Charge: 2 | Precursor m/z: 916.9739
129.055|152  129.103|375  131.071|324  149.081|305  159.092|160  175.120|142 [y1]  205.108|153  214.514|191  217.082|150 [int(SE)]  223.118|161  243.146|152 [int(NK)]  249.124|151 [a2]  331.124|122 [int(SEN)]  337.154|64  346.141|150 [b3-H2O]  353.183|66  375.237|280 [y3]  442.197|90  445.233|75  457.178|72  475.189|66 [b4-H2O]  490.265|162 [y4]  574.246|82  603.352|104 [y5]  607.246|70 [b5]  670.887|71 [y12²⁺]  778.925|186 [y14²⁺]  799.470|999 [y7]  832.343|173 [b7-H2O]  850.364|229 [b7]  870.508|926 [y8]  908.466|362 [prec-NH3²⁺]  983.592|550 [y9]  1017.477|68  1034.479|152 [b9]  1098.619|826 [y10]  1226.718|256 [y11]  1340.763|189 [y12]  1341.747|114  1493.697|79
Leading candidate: EFSENKDIAPVIDVTR [0.99]
Modifications: none
Calculated mass: 1831.9316 Da
Explained intensity: 72%
Bonds covered: 11 of 15
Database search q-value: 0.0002
From protein: 60S ribosomal protein L27a, putative (PF3D7_0618300, C6KT23)
Residues: 89-104
Order taken from the database: E1-F2, S3-E4, P10-V11, V14-T15

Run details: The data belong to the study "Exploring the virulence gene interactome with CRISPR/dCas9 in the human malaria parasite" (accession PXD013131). Species sampled: Plasmodium falciparum 3D7. The study identifies proteins associated with var virulence gene regulatory elements in Plasmodium falciparum by targeting a tagged, catalytically inactive Cas9 to var promoters or introns, cross-linking, and immunoprecipitating chromatin for label-free proteomics. A non-targeted dCas9 strain served as background control, with replicate immunoprecipitations per strain. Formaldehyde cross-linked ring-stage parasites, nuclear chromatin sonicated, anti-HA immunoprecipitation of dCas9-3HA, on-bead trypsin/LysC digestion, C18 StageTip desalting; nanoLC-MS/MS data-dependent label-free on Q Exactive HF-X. Sample details: strain: 3D7. Proteins were proteolysed with trypsin. MS/MS on Q Exactive HF-X, fragmentation by HCD.